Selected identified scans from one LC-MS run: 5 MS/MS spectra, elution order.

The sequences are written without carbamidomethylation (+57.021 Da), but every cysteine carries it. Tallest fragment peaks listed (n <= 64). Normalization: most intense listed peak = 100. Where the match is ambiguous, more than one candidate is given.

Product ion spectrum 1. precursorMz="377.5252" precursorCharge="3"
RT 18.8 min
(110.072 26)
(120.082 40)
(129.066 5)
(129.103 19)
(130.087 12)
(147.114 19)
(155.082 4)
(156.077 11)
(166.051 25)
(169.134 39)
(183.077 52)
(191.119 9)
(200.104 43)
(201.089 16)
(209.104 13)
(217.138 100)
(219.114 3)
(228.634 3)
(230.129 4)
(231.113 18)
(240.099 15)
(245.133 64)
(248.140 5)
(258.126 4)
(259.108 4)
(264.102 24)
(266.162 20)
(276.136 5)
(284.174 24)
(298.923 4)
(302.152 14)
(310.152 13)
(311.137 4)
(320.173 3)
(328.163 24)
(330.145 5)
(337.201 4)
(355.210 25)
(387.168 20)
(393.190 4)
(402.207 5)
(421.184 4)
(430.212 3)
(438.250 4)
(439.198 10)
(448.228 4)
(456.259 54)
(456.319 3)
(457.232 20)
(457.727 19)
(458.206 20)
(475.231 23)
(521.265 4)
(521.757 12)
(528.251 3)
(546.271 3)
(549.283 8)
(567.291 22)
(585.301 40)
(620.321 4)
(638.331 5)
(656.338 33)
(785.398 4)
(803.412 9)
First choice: AQQFAETAHK [almost certain]
Fragment assignments:
(110.072 26) (imm. H)
(120.082 40) (imm. F)
(129.066 5) (unassigned)
(129.103 19) (y(1)-H2O+)
(130.087 12) (y(1)-NH3+)
(147.114 19) (y(1)+)
(155.082 4) (unassigned)
(156.077 11) (unassigned)
(166.051 25) (unassigned)
(169.134 39) (unassigned)
(183.077 52) (b(2)-NH3+)
(191.119 9) (internal-FA-CO)
(200.104 43) (b(2)+)
(201.089 16) (internal-AE)
(209.104 13) (internal-AH)
(217.138 100) (unassigned)
(219.114 3) (internal-FA)
(228.634 3) (y(4)++)
(230.129 4) (unassigned)
(231.113 18) (unassigned)
(240.099 15) (unassigned)
(245.133 64) (unassigned)
(248.140 5) (internal-QF-CO)
(258.126 4) (unassigned)
(259.108 4) (unassigned)
(264.102 24) (unassigned)
(266.162 20) (y(2)-H2O+)
(276.136 5) (internal-QF)
(284.174 24) (y(2)+)
(298.923 4) (unassigned)
(302.152 14) (unassigned)
(310.152 13) (b(3)-H2O+)
(311.137 4) (b(3)-NH3+)
(320.173 3) (unassigned)
(328.163 24) (b(3)+)
(330.145 5) (unassigned)
(337.201 4) (y(3)-H2O+)
(355.210 25) (y(3)+)
(387.168 20) (unassigned)
(393.190 4) (unassigned)
(402.207 5) (y(7)++)
(421.184 4) (unassigned)
(430.212 3) (unassigned)
(438.250 4) (y(4)-H2O+)
(439.198 10) (internal-ETAH)
(448.228 4) (unassigned)
(456.259 54) (y(4)+)
(456.319 3) (unassigned)
(457.232 20) (y(8)-H2O++)
(457.727 19) (y(8)-NH3++)
(458.206 20) (b(4)-NH3+)
(475.231 23) (b(4)+)
(521.265 4) (y(9)-H2O++)
(521.757 12) (y(9)-NH3++)
(528.251 3) (unassigned)
(546.271 3) (b(5)+)
(549.283 8) (unassigned)
(567.291 22) (y(5)-H2O+)
(585.301 40) (y(5)+)
(620.321 4) (unassigned)
(638.331 5) (y(6)-H2O+)
(656.338 33) (y(6)+)
(785.398 4) (y(7)-H2O+)
(803.412 9) (y(7)+)

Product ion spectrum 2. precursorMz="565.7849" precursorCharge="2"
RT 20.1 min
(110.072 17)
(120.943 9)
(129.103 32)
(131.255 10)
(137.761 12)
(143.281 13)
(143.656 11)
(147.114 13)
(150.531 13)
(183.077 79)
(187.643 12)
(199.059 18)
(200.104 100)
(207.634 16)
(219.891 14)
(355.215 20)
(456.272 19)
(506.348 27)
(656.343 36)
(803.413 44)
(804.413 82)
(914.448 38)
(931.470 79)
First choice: AQQFAETAHK [almost certain]
Fragment assignments:
(110.072 17) (imm. H)
(120.943 9) (unassigned)
(129.103 32) (y(1)-H2O+)
(131.255 10) (unassigned)
(137.761 12) (unassigned)
(143.281 13) (unassigned)
(143.656 11) (unassigned)
(147.114 13) (y(1)+)
(150.531 13) (unassigned)
(183.077 79) (b(2)-NH3+)
(187.643 12) (unassigned)
(199.059 18) (unassigned)
(200.104 100) (b(2)+)
(207.634 16) (unassigned)
(219.891 14) (unassigned)
(355.215 20) (y(3)+)
(456.272 19) (unassigned)
(506.348 27) (unassigned)
(656.343 36) (y(6)+)
(803.413 44) (y(7)+)
(804.413 82) (unassigned)
(914.448 38) (y(8)-NH3+)
(931.470 79) (y(8)+)

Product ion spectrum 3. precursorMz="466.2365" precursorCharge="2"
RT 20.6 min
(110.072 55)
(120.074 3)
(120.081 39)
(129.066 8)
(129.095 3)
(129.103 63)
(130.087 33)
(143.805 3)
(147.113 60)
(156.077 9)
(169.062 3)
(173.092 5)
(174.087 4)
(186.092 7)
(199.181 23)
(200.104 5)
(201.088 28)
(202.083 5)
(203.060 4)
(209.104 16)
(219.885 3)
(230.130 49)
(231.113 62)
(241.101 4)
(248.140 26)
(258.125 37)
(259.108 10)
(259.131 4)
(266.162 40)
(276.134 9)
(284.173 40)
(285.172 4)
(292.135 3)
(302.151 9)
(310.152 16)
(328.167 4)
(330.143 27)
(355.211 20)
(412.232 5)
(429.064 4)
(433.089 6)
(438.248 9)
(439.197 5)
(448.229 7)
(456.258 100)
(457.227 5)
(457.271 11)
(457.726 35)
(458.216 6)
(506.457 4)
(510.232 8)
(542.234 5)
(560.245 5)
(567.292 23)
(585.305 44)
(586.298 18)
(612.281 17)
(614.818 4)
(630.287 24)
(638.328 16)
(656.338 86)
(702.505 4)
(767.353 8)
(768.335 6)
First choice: QFAETAHK [almost certain]
Fragment assignments:
(110.072 55) (imm. H)
(120.074 3) (unassigned)
(120.081 39) (imm. F)
(129.066 8) (unassigned)
(129.095 3) (unassigned)
(129.103 63) (y(1)-H2O+)
(130.087 33) (y(1)-NH3+)
(143.805 3) (unassigned)
(147.113 60) (y(1)+)
(156.077 9) (unassigned)
(169.062 3) (unassigned)
(173.092 5) (internal-TA)
(174.087 4) (unassigned)
(186.092 7) (unassigned)
(199.181 23) (unassigned)
(200.104 5) (unassigned)
(201.088 28) (internal-AE)
(202.083 5) (unassigned)
(203.060 4) (unassigned)
(209.104 16) (internal-AH)
(219.885 3) (unassigned)
(230.130 49) (unassigned)
(231.113 62) (unassigned)
(241.101 4) (unassigned)
(248.140 26) (a(2)+)
(258.125 37) (b(2)-H2O+)
(259.108 10) (b(2)-NH3+)
(259.131 4) (unassigned)
(266.162 40) (y(2)-H2O+)
(276.134 9) (b(2)+)
(284.173 40) (y(2)+)
(285.172 4) (unassigned)
(292.135 3) (unassigned)
(302.151 9) (unassigned)
(310.152 16) (internal-TAH)
(328.167 4) (unassigned)
(330.143 27) (b(3)-NH3+)
(355.211 20) (y(3)+)
(412.232 5) (unassigned)
(429.064 4) (unassigned)
(433.089 6) (unassigned)
(438.248 9) (y(4)-H2O+)
(439.197 5) (internal-ETAH)
(448.229 7) (unassigned)
(456.258 100) (y(4)+)
(457.227 5) (parent-H2O++)
(457.271 11) (unassigned)
(457.726 35) (parent-NH3++)
(458.216 6) (unassigned)
(506.457 4) (unassigned)
(510.232 8) (unassigned)
(542.234 5) (unassigned)
(560.245 5) (unassigned)
(567.292 23) (y(5)-H2O+)
(585.305 44) (y(5)+)
(586.298 18) (unassigned)
(612.281 17) (unassigned)
(614.818 4) (unassigned)
(630.287 24) (b(6)-H2O+)
(638.328 16) (y(6)-H2O+)
(656.338 86) (y(6)+)
(702.505 4) (unassigned)
(767.353 8) (b(7)-H2O+)
(768.335 6) (b(7)-NH3+)

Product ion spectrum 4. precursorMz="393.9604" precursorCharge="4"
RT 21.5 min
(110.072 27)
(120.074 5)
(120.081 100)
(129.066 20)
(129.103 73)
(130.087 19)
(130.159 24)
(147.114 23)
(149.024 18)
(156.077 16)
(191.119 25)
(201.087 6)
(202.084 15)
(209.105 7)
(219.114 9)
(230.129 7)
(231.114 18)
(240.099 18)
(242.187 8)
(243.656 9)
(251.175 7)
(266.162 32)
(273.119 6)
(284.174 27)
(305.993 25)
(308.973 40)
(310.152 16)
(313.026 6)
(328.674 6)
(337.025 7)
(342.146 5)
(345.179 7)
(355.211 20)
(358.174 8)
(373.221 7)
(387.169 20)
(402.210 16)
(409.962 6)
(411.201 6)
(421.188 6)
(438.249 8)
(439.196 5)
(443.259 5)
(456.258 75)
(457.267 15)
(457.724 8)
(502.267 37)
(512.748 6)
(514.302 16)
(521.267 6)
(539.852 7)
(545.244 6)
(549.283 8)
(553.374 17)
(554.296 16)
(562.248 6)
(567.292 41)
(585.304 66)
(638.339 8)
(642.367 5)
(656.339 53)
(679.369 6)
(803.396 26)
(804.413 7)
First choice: LKNSAQQFAETAHK [almost certain]
Fragment assignments:
(110.072 27) (imm. H)
(120.074 5) (unassigned)
(120.081 100) (imm. F)
(129.066 20) (unassigned)
(129.103 73) (y(1)-H2O+)
(130.087 19) (y(1)-NH3+)
(130.159 24) (unassigned)
(147.114 23) (y(1)+)
(149.024 18) (unassigned)
(156.077 16) (unassigned)
(191.119 25) (internal-FA-CO)
(201.087 6) (internal-AE)
(202.084 15) (internal-NS)
(209.105 7) (internal-AH)
(219.114 9) (internal-FA)
(230.129 7) (unassigned)
(231.114 18) (unassigned)
(240.099 18) (unassigned)
(242.187 8) (b(2)+)
(243.656 9) (unassigned)
(251.175 7) (unassigned)
(266.162 32) (y(2)-H2O+)
(273.119 6) (internal-NSA)
(284.174 27) (y(2)+)
(305.993 25) (unassigned)
(308.973 40) (unassigned)
(310.152 16) (internal-TAH)
(313.026 6) (unassigned)
(328.674 6) (y(6)++)
(337.025 7) (unassigned)
(342.146 5) (unassigned)
(345.179 7) (unassigned)
(355.211 20) (y(3)+)
(358.174 8) (unassigned)
(373.221 7) (unassigned)
(387.169 20) (unassigned)
(402.210 16) (y(7)++)
(409.962 6) (unassigned)
(411.201 6) (unassigned)
(421.188 6) (unassigned)
(438.249 8) (y(4)-H2O+)
(439.196 5) (internal-ETAH)
(443.259 5) (b(4)+)
(456.258 75) (y(4)+)
(457.267 15) (unassigned)
(457.724 8) (y(8)-NH3++)
(502.267 37) (unassigned)
(512.748 6) (unassigned)
(514.302 16) (b(5)+)
(521.267 6) (y(9)-H2O++)
(539.852 7) (unassigned)
(545.244 6) (unassigned)
(549.283 8) (unassigned)
(553.374 17) (unassigned)
(554.296 16) (unassigned)
(562.248 6) (unassigned)
(567.292 41) (y(5)-H2O+)
(585.304 66) (y(5)+)
(638.339 8) (unassigned)
(642.367 5) (b(6)+)
(656.339 53) (y(6)+)
(679.369 6) (unassigned)
(803.396 26) (y(7)+)
(804.413 7) (unassigned)

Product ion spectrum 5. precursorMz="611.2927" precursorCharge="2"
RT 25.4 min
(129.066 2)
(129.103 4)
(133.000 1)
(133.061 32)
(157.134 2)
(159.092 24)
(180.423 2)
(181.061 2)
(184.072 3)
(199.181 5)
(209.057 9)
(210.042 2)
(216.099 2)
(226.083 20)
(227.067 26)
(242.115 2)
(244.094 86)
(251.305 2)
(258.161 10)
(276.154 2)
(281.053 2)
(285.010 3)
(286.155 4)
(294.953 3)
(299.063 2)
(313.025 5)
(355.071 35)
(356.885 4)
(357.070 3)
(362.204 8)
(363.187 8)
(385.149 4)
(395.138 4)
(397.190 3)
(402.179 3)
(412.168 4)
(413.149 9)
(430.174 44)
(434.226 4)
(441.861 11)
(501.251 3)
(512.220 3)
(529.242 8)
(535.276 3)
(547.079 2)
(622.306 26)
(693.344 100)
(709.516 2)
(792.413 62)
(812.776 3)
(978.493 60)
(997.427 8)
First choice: DQWVASTASEK [almost certain]
Fragment assignments:
(129.066 2) (unassigned)
(129.103 4) (y(1)-H2O+)
(133.000 1) (unassigned)
(133.061 32) (unassigned)
(157.134 2) (unassigned)
(159.092 24) (imm. W)
(180.423 2) (unassigned)
(181.061 2) (unassigned)
(184.072 3) (unassigned)
(199.181 5) (unassigned)
(209.057 9) (unassigned)
(210.042 2) (unassigned)
(216.099 2) (a(2)+)
(226.083 20) (b(2)-H2O+)
(227.067 26) (b(2)-NH3+)
(242.115 2) (unassigned)
(244.094 86) (b(2)+)
(251.305 2) (unassigned)
(258.161 10) (internal-WV-CO)
(276.154 2) (y(2)+)
(281.053 2) (unassigned)
(285.010 3) (unassigned)
(286.155 4) (internal-WV)
(294.953 3) (unassigned)
(299.063 2) (unassigned)
(313.025 5) (unassigned)
(355.071 35) (unassigned)
(356.885 4) (unassigned)
(357.070 3) (unassigned)
(362.204 8) (unassigned)
(363.187 8) (y(3)+)
(385.149 4) (unassigned)
(395.138 4) (unassigned)
(397.190 3) (unassigned)
(402.179 3) (a(3)+)
(412.168 4) (b(3)-H2O+)
(413.149 9) (b(3)-NH3+)
(430.174 44) (b(3)+)
(434.226 4) (y(4)+)
(441.861 11) (unassigned)
(501.251 3) (a(4)+)
(512.220 3) (b(4)-NH3+)
(529.242 8) (b(4)+)
(535.276 3) (y(5)+)
(547.079 2) (unassigned)
(622.306 26) (y(6)+)
(693.344 100) (y(7)+)
(709.516 2) (unassigned)
(792.413 62) (y(8)+)
(812.776 3) (unassigned)
(978.493 60) (y(9)+)
(997.427 8) (unassigned)

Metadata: Sample source (organism): Homo sapiens. Method used for fragmentation: HCD.